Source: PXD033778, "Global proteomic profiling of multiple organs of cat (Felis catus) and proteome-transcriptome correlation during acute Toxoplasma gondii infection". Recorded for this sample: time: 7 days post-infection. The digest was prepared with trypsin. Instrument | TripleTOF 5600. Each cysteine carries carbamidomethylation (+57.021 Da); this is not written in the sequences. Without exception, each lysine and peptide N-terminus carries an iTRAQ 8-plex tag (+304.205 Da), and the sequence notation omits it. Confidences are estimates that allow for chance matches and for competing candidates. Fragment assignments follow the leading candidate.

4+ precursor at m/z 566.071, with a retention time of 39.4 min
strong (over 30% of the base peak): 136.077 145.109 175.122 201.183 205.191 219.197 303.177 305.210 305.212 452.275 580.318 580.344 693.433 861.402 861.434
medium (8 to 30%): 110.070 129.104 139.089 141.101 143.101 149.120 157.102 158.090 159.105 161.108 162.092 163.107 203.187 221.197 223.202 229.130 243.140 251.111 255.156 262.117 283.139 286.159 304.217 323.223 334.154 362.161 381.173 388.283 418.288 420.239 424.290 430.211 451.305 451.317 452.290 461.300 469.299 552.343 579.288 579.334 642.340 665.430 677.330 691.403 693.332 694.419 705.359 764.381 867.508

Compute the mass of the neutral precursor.
Using (m/z − 1.00728) × 4, the mass is 2260.255 Da.

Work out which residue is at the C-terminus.
Arginine (R)

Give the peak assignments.
y1 +R at 175.122 | y2 +Q at 303.177 | y4 +FE at 579.288 | y5 +N at 693.332 | y6 +A at 764.381 | y7 +P at 861.434 | b1 +F at 452.275 | b2 +Q at 580.344 | b3 +L at 693.433 | y1-NH3 at 158.090 | y2-NH3 at 286.159 | a1 at 424.290 | a2 at 552.343 | a3 at 665.430 | internal PANF at 430.211

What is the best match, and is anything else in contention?
FQLFQKPANFEQR [secure]

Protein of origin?
Utrophin (UTRN, A0ABI7X2K6), residues 1434 to 1446.